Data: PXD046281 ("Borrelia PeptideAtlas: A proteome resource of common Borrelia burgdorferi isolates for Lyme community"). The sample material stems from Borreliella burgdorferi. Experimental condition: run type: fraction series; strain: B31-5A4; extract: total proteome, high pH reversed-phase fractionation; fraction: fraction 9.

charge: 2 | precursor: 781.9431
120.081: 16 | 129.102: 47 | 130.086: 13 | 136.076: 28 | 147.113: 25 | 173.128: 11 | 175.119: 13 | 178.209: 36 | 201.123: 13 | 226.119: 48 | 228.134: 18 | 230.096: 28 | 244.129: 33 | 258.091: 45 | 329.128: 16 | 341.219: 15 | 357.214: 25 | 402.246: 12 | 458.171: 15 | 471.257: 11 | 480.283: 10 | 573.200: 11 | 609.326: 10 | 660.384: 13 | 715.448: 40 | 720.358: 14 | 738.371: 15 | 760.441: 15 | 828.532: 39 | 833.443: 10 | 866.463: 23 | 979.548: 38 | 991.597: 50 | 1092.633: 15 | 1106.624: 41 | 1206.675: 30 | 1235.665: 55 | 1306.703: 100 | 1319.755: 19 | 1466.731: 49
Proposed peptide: none found